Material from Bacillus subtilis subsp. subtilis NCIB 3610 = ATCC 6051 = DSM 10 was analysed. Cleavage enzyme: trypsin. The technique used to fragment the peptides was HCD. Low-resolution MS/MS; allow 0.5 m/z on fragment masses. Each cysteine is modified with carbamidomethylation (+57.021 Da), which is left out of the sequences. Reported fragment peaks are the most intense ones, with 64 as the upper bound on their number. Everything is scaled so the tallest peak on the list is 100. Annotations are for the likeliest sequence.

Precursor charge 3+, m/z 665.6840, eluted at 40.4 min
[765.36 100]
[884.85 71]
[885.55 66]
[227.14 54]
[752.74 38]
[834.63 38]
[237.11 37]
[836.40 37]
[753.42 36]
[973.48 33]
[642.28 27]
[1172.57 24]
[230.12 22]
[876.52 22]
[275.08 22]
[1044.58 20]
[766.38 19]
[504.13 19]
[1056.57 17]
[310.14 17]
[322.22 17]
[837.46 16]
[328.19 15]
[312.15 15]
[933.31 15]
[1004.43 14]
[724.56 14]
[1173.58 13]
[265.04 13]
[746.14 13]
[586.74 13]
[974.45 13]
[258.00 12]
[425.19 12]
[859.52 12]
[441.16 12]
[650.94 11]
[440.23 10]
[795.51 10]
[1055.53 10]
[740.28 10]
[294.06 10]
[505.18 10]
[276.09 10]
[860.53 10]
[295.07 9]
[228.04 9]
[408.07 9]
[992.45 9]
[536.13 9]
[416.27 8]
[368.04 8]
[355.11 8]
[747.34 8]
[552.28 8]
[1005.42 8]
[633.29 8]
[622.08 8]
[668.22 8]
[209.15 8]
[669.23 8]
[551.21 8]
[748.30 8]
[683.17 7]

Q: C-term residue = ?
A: R (arginine).

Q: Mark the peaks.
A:
y2: 312.15
y3: 425.19
y5: 668.22
y6: 765.36
y7: 836.40
y8: 973.48
y9: 1044.58
y11: 1172.57
y11(2+): 586.74
y12(2+): 650.94
y13(2+): 724.56
y14(2+): 752.74
y15(2+): 834.63
y16(2+): 884.85
b2: 227.14
b3: 328.19
b2-H2O: 209.15
b3-H2O: 310.14
y6 13C: 766.38
y7 13C: 837.46
y8 13C: 974.45
y11 13C: 1173.58

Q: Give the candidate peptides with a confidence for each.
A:
* IITYGFQGAAHAPGWLHR: 0.99